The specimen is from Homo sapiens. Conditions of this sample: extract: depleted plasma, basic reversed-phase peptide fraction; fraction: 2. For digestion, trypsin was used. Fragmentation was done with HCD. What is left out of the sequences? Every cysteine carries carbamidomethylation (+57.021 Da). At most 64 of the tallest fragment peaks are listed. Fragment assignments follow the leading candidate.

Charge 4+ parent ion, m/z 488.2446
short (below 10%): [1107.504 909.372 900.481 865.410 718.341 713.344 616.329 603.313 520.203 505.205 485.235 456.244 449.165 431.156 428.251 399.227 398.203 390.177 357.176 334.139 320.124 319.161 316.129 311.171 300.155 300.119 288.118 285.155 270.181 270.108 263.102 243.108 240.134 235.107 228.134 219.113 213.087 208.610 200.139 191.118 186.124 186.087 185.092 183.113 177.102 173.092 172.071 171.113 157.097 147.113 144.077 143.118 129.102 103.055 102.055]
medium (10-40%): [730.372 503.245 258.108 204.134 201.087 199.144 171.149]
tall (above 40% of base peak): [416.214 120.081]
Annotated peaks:
  147.11 y1 +K
  204.13 y2 +G
  319.16 y3 +D
  416.21 y4 +P
  208.61 y4++
  503.25 y5 +S
  616.33 y6 +I
  730.37 y7 +N
  900.48 y9 +GI
  199.14 b2 +VV
  270.18 b3 +A
  399.23 b4 +E
  456.24 b5 +G
  603.31 b6 +F
  718.34 b7 +D
  865.41 b8 +F
  1107.50 b11 +ANG
  129.10 y1-H2O
  186.12 y2-H2O
  398.20 y4-H2O
  485.24 y5-H2O
  300.16 y6-NH3++
  713.34 y7-NH3
  357.18 y7-NH3++
  171.15 a2
  428.25 a5
  143.12 int. VA-CO
  144.08 int. NG-CO
  157.10 int. SP-CO
  171.11 int. VA
  172.07 int. NG
  173.09 int. AE-CO
  185.09 int. SP
  186.09 int. AN
  191.12 int. FA-CO
  200.14 int. IN-CO
  201.09 int. AE
  213.09 int. PD
  219.11 int. FA
  228.13 int. IN
  235.11 int. FD-CO
  243.11 int. ANG
  258.11 int. AEG
  263.10 int. FD
  270.11 int. PDG
  285.16 int. NGI
  300.12 int. SPD
  316.13 int. EGF-H2O
  320.12 int. GFD
  334.14 int. EGF
  390.18 int. FANG
  449.17 int. EGFD
  102.06 imm. E
  120.08 imm. F
Candidate sequences: {"VVAEGFDFANGINISPDGK": "99%"}
PTMs: none; Molecular formula: C87H132N22O29; Calculated mass: 1948.9531 Da; Precursor mass error: -1.9 ppm; Bond coverage: 16 of 18; Protein match: Serum paraoxonase/arylesterase 1 (PON1, P27169); Residues: 215-233; Species: Homo sapiens; Measured neutral mass: 1948.949 Da